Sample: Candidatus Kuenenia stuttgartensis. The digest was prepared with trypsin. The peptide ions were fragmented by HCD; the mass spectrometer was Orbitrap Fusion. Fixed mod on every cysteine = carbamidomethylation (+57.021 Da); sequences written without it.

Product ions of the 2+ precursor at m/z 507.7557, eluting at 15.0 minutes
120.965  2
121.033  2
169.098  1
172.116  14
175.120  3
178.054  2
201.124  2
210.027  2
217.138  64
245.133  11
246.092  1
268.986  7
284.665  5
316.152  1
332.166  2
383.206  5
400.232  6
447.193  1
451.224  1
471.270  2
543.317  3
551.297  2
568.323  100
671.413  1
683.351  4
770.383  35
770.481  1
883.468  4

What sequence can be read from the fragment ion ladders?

Precursor m/z 507.7557, charge 2+, neutral mass 1013.497 Da.

y series, read from the C-terminus, beginning at water plus a proton (19.018):
y1 175.120: +156.102 = R
y3 400.232: +225.112 = possibly P + Q
y4 471.270: +71.038 = A
y5 568.323: +97.053 = P
y6 683.351: +115.028 = D
y7 770.383: +87.032 = S
y8 883.468: +113.085 = L/I
Spacing between the final y ion and MH+: 131.04 = M

We read the b series from the N-terminus, starting from a proton (1.007):
b2 245.133: +244.126 = possibly F + P, or L/I + M
b3 332.166: +87.033 = S
b4 447.193: +115.027 = D

Partial sequence: MLSDPA(225.112 Da)R. L stands for leucine or isoleucine, which have the same mass.

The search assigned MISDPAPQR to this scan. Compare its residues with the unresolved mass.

Gap 225.112 -> PQ (225.111)
Calculated mass 1013.496 Da; observed 1013.497 Da.

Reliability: very high
Annotation:
mz,ion
175.120,y1
400.232,y3
471.270,y4
568.323,y5
284.665,y5++
683.351,y6
770.383,y7
883.468,y8
245.133,b2
332.166,b3
447.193,b4
383.206,y3-NH3
551.297,y5-NH3
217.138,a2
169.098,int PA
201.124,int IS
316.152,int ISD